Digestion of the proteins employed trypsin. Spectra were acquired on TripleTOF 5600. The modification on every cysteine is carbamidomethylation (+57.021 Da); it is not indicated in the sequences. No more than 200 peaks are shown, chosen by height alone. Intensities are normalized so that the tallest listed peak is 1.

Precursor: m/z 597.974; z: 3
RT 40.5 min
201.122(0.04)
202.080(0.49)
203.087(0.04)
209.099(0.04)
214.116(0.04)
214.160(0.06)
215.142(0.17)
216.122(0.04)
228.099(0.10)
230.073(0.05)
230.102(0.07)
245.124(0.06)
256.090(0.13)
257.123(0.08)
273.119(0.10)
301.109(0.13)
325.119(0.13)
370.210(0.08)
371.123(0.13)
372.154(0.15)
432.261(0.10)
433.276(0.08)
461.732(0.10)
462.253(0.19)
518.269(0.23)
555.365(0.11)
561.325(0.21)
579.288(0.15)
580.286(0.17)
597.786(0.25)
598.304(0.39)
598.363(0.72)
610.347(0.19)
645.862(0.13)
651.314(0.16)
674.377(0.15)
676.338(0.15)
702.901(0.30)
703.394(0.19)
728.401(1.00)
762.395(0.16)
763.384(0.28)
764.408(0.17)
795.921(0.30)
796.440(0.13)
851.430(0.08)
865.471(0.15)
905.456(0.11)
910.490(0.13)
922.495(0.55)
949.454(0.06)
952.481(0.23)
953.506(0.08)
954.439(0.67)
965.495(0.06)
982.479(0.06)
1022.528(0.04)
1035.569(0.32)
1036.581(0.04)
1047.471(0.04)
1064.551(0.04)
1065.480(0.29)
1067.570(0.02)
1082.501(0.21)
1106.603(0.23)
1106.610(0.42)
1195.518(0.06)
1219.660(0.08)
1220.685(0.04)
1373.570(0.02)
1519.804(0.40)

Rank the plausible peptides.
SNADGGAIAIGHPLGASGAR
Reliability: confident, 99%

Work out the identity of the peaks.
| m/z | ion |
|---|---|
| 202.08 | b2 |
| 245.12 | a3 |
| 256.09 | b3-NH3 |
| 273.12 | b3 |
| 371.12 | b4-NH3 |
| 518.27 | y6 |
| 610.35 | y13++ |
| 645.86 | y14++ |
| 674.38 | y15++ |
| 702.90 | y16++ |
| 728.40 | y8 |
| 795.92 | y18++ |
| 865.47 | y9 |
| 905.46 | y10-NH3 |
| 922.50 | y10 |
| 1035.57 | y11 |
| 1036.58 | y11 13C |
| 1047.47 | b12-NH3 |
| 1106.61 | y12 |
| 1519.80 | y17 |

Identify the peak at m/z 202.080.
The signal at m/z 202.080 corresponds to b2, namely the first 2 residues (SN), charge 1+.